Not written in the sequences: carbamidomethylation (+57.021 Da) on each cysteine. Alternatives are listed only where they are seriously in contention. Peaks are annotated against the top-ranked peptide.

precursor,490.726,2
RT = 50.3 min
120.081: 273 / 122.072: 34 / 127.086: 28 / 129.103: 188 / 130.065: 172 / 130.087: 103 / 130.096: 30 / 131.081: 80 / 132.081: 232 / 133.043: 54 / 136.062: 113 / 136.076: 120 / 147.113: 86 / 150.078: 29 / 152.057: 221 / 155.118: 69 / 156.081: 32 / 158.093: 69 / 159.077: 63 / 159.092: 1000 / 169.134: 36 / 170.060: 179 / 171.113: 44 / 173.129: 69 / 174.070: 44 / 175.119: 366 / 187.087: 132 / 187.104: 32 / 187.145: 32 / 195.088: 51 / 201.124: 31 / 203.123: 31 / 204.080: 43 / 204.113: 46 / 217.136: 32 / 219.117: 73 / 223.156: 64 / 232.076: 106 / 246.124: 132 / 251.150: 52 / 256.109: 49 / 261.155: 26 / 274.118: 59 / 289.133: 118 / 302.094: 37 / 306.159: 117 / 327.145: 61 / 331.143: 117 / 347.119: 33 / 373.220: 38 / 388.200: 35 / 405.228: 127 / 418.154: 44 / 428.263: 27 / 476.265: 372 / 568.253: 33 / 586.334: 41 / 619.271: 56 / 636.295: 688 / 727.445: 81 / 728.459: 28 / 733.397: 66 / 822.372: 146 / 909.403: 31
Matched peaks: 131.081 is a2, 133.043 is immonium C(cam), 158.093 is y1-NH3, 159.077 is b2, 159.092 is immonium W, 171.113 is int. AV, 175.119 is y1, 204.080 is int. CA-CO, 232.076 is int. CA, 246.124 is int. SW-CO, 256.109 is int. SW-H2O, 274.118 is int. SW, 289.133 is y2-NH3, 306.159 is y2, 327.145 is b3-H2O, 331.143 is int. CAV, 347.119 is int. WC, 388.200 is y3-NH3, 405.228 is y3, 418.154 is int. WCA, 476.265 is y4, 619.271 is y5-NH3, 636.295 is y5, 822.372 is y6, 909.403 is y7
Peptide: ASWCAVMR
Confidence in the match: 99%
Mods: only the fixed ones
Calculated mass: 979.4368 Da
Matched intensity: 57%
Cleavages seen: 7 of 7
Protein match: Chromosome partition protein (mukB, B4ET39)
Location: 1115-1122
Measured neutral mass: 979.437 Da
Order taken from the database: none

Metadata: Organisms in this study: Candida albicans and Proteus mirabilis HI4320. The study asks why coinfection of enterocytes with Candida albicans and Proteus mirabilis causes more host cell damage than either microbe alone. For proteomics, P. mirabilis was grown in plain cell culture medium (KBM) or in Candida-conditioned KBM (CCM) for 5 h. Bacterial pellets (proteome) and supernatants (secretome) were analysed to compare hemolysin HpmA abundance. Digested with trypsin. Spectra from Q Exactive HF.